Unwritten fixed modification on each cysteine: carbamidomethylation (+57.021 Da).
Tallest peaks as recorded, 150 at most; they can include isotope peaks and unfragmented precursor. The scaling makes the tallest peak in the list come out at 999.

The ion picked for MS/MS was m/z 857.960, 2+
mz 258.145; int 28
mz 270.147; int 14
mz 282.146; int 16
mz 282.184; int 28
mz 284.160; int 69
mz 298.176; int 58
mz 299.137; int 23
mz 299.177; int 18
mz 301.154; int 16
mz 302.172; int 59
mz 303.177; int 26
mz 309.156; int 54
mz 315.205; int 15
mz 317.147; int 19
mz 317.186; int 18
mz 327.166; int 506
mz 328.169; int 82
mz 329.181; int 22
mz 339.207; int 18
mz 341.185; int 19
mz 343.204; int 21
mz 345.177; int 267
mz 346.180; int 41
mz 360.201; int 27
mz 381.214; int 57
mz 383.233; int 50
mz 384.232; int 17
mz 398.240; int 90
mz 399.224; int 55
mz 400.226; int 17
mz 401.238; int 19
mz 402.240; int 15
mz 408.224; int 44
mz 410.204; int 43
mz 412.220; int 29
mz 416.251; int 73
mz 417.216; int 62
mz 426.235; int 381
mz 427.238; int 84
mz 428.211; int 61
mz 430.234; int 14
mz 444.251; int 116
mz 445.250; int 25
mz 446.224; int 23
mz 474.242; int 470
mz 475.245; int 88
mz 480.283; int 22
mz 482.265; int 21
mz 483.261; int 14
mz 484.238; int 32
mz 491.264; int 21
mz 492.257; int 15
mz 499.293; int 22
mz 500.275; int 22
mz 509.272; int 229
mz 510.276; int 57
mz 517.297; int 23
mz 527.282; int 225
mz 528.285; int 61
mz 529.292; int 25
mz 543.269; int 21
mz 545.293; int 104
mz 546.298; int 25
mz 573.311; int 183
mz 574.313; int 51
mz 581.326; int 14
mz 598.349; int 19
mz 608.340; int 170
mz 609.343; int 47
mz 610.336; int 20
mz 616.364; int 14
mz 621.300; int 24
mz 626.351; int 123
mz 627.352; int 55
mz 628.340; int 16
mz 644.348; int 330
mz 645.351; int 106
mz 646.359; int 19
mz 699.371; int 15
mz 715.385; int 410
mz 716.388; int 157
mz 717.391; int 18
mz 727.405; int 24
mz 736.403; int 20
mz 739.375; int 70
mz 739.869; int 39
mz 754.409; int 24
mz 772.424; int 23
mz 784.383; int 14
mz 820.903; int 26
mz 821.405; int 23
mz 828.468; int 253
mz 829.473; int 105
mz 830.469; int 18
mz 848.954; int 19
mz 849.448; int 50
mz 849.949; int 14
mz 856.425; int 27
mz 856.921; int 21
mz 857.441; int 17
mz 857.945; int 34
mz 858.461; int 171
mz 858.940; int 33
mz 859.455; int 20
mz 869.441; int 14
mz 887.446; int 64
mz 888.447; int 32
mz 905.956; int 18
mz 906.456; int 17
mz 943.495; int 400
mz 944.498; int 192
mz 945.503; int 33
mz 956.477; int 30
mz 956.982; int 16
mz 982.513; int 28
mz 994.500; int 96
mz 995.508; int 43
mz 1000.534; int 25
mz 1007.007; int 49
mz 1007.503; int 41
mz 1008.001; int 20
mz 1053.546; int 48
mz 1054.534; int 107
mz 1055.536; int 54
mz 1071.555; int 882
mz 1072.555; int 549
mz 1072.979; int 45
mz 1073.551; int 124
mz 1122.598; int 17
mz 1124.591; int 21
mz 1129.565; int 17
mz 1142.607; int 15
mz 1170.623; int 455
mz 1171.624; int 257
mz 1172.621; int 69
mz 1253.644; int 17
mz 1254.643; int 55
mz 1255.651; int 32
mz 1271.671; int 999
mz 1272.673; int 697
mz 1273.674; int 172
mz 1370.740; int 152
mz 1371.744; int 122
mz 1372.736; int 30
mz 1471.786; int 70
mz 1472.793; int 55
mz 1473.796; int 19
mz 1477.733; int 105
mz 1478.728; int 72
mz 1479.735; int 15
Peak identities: 1271.67: y14, 1272.67: y14 isotope, 327.17: b4-H2O, 474.24: y6, 1170.62: y13, 715.39: y9, 943.50: y11, 426.24: b5-H2O, 644.35: y8, 345.18: b4, 1171.62: y13 isotope, 828.47: y10, 527.28: b6-H2O, 944.50: y11 isotope, 573.31: y7, 1273.67: y14 2nd isotope, 716.39: y9 isotope, 1370.74: y15, 626.35: b7-H2O, 1371.74: y15 isotope, 1054.53: b11-NH3, 645.35: y8 isotope, 829.47: y10 isotope, 545.29: b6, 475.25: y6 isotope, 427.24: b5-H2O isotope, 328.17: b4-H2O isotope, 1471.79: y16, 1172.62: y13 2nd isotope, 284.16: internal TVT-H2O, 887.45: b9, 417.22: y5, 428.21: internal QDIA, 528.29: b6-H2O isotope, 302.17: internal TVT, 627.35: b7-H2O isotope, 1254.64: y14-NH3, 1472.79: y16 isotope, 1055.54: b11-NH3 isotope, 574.31: y7 isotope, 849.45: precursor-NH3 2+, 346.18: b4 isotope, 945.50: y11 2nd isotope, 1255.65: y14-NH3 isotope, 888.45: b9 isotope, 1372.74: y15 2nd isotope, 258.15: internal GVT, 982.51: b10-H2O, 360.20: y4, 303.18: internal TVT isotope, 529.29: b6-H2O 2nd isotope, 1000.53: b10, 546.30: b6 isotope, 754.41: b8-H2O, 772.42: b8, 517.30: a6, 329.18: internal TVQ, 1124.59: b12-H2O, 859.46: a9, 736.40: y16 2+, 401.24: internal VTVT, 1473.80: y16 2nd isotope, 848.95: precursor-H2O 2+, 646.36: y8 2nd isotope, 830.47: y10 2nd isotope, 717.39: y9 2nd isotope, 1142.61: b12, 849.95: precursor-NH3 2+ isotope, 869.44: b9-H2O
Candidates:
1. SGVTVTVQDIAAVGGGGAR, probability 0.99
PTMs: none | Backbone bonds with an ion: 12 of 18 | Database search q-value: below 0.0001 | Organism: Myxococcus xanthus | Observed mass: 1713.905 Da | Residues whose order the peaks leave open: S1-V3, V7-Q8, G16-R19
Likely co-fragmented peptide: TGASLMTTVAYPEEKPIYPEGYR, charge 3, m/z 858.43; its peaks: 317.15: b4, 621.30: y5, 994.50: y8, 1122.60: y9, 1477.73: y12

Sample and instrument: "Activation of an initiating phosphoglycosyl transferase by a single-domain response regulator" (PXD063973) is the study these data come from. The material is from Myxococcus xanthus DK 1622. Experimental condition: strain: DK1622 background; material: cells. The proteins were cleaved with trypsin. Tandem mass spectra were obtained on Orbitrap Exploris 480 by means of HCD fragmentation.